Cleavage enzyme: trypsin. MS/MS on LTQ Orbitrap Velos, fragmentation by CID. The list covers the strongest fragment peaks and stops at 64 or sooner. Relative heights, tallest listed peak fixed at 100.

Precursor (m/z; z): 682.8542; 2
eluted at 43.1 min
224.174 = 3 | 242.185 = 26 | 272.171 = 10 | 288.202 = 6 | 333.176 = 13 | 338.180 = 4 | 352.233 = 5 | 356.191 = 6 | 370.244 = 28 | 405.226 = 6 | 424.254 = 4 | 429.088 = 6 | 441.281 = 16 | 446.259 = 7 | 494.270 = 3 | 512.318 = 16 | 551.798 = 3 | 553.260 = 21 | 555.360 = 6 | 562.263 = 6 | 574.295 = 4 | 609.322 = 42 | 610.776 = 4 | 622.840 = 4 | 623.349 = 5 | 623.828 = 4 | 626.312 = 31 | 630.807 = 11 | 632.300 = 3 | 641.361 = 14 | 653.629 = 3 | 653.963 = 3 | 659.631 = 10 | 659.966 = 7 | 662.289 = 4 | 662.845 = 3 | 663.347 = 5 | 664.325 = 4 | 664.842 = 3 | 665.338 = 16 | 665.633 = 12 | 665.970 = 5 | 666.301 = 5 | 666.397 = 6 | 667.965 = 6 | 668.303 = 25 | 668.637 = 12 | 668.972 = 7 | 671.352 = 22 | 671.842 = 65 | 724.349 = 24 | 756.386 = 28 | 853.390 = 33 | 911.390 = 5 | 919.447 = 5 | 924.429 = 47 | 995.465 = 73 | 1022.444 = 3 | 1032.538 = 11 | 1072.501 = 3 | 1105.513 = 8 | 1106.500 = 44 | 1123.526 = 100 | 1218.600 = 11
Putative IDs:
1. LKQAAEDYLGEK (confidence 99%)
Elemental formula: C60H97N15O21
Precursor error: -3.3 ppm
Matched intensity: 66%
Bonds covered: 10 of 11
Precursor neutral mass: 1363.694 Da
Fragment assignments:
224.174 = 3 [b2-H2O+] | 242.185 = 26 [b2+] | 272.171 = 10 [unassigned] | 288.202 = 6 [unassigned] | 333.176 = 13 [y3+] | 338.180 = 4 [unassigned] | 352.233 = 5 [b3-H2O+] | 356.191 = 6 [unassigned] | 370.244 = 28 [b3+] | 405.226 = 6 [unassigned] | 424.254 = 4 [b4-NH3+] | 429.088 = 6 [unassigned] | 441.281 = 16 [b4+] | 446.259 = 7 [y4+] | 494.270 = 3 [unassigned] | 512.318 = 16 [b5+] | 551.798 = 3 [unassigned] | 553.260 = 21 [y10-H2O++] | 555.360 = 6 [unassigned] | 562.263 = 6 [y10++] | 574.295 = 4 [unassigned] | 609.322 = 42 [y5+] | 610.776 = 4 [unassigned] | 622.840 = 4 [unassigned] | 623.349 = 5 [b6-H2O+] | 623.828 = 4 [unassigned] | 626.312 = 31 [y11++] | 630.807 = 11 [unassigned] | 632.300 = 3 [unassigned] | 641.361 = 14 [b6+] | 653.629 = 3 [unassigned] | 653.963 = 3 [unassigned] | 659.631 = 10 [unassigned] | 659.966 = 7 [unassigned] | 662.289 = 4 [unassigned] | 662.845 = 3 [unassigned] | 663.347 = 5 [unassigned] | 664.325 = 4 [unassigned] | 664.842 = 3 [unassigned] | 665.338 = 16 [unassigned] | 665.633 = 12 [unassigned] | 665.970 = 5 [unassigned] | 666.301 = 5 [unassigned] | 666.397 = 6 [unassigned] | 667.965 = 6 [unassigned] | 668.303 = 25 [unassigned] | 668.637 = 12 [unassigned] | 668.972 = 7 [unassigned] | 671.352 = 22 [unassigned] | 671.842 = 65 [unassigned] | 724.349 = 24 [y6+] | 756.386 = 28 [b7+] | 853.390 = 33 [y7+] | 911.390 = 5 [unassigned] | 919.447 = 5 [b8+] | 924.429 = 47 [y8+] | 995.465 = 73 [y9+] | 1022.444 = 3 [unassigned] | 1032.538 = 11 [b9+] | 1072.501 = 3 [unassigned] | 1105.513 = 8 [y10-H2O+] | 1106.500 = 44 [y10-NH3+] | 1123.526 = 100 [y10+] | 1218.600 = 11 [b11+]